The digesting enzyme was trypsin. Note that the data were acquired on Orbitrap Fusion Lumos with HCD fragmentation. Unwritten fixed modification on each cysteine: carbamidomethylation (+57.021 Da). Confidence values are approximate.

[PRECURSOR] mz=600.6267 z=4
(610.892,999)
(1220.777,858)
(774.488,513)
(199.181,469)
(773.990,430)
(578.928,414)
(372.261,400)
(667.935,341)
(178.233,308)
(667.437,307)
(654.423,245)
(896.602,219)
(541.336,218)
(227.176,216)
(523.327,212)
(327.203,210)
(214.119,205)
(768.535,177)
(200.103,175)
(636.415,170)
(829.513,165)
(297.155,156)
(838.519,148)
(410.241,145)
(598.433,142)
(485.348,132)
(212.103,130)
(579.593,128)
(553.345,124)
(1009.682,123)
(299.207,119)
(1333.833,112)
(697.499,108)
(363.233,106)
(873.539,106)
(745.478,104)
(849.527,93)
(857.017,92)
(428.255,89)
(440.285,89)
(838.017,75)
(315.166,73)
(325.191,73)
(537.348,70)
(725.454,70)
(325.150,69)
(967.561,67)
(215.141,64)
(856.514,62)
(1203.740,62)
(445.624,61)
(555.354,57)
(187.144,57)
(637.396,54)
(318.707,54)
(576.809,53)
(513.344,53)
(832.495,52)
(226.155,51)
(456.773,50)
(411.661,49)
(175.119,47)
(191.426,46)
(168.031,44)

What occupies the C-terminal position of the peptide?
The residue is lysine (K).

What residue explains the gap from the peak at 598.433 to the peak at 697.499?
Gap: 99.066 | Match: valine (V) | Residue mass: 99.068

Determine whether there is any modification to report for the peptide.
No, none to report.

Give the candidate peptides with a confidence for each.
LLGGVTIAQGGVLPNIQAVLLPKK - 0.99

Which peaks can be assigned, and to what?
187.14: int. TI-CO
199.18: a2
200.10: int. AQ
212.10: int. PN
214.12: int. GGV
215.14: int. TI
226.16: int. PK
227.18: b2
315.17: int. GGVT
325.19: int. LPN
327.20: int. LGGV
372.26: y3
440.29: b5
485.35: y4
513.34: a6
523.33: b6-H2O
541.34: b6
598.43: y5
610.89: y11++
636.42: b7-H2O
654.42: b7
667.44: y12++
667.94: y12++ 13C
697.50: y6
725.45: b8
745.48: y14++
768.54: y7
773.99: y15++
774.49: y15++ 13C
829.51: y16-NH3++
838.02: y16++
838.52: y16++ 13C
873.54: y17++
896.60: y8
967.56: b11
1009.68: y9
1203.74: y11-NH3
1220.78: y11

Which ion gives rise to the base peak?
m/z 610.892 is identified as y11++, representing the last 11 residues (PNIQAVLLPKK), charge 2+.

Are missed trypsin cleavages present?
1 in total, after K23.